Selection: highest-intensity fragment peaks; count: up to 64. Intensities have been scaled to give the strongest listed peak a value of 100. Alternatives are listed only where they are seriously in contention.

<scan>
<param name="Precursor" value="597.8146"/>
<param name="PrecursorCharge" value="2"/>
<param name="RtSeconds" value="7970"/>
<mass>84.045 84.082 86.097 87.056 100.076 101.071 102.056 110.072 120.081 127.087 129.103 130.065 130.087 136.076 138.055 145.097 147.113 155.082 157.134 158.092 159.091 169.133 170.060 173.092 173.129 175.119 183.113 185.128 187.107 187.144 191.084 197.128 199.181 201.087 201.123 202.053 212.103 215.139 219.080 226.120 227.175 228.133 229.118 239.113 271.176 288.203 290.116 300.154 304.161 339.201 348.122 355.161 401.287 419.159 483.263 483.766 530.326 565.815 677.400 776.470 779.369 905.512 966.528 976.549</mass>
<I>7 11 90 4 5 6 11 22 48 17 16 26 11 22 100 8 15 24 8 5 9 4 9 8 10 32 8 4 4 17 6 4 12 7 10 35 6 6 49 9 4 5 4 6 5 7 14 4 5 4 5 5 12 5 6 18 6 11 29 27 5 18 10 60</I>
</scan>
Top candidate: AM[+15.9949]AEVFELLR
Posterior probability: 99%
Runners-up: none
PTMs: oxidation on M2 | Formula: C53H87N13O16S | Precursor mass error: +2.7 ppm | Matched intensity: 55% | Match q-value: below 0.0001 | Source protein: Beta-lactamase-related domain-containing protein (lact-4, Q21523) | Order not shown by the fragments: A1-M2
Ion assignments: immonium E-18 = 84.045 | immonium L/I = 86.097 | immonium E = 102.056 | immonium F = 120.081 | b2-64 = 155.082 | y1-17 = 158.092 | internal AE-28 = 173.092 | y1 = 175.119 | a2 = 191.084 | internal LL-28 = 199.181 | internal AE = 201.087 | internal EV-28 = 201.123 | b2 = 219.080 | b3-64 = 226.120 | internal LL = 227.175 | internal EV = 229.118 | y2-17 = 271.176 | y2 = 288.203 | b3 = 290.116 | internal AEV = 300.154 | y5^2 = 339.201 | internal M[+15.9949]AE = 348.122 | b4-64 = 355.161 | y3 = 401.287 | b4 = 419.159 | y4 = 530.326 | precursor-64^2 = 565.815 | y5 = 677.400 | y6 = 776.470 | y7 = 905.512 | y8 = 976.549

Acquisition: Organisms in this study: Caenorhabditis elegans and Homo sapiens. Digestion enzyme: trypsin. Which instrument and fragmentation? Q Exactive HF and HCD.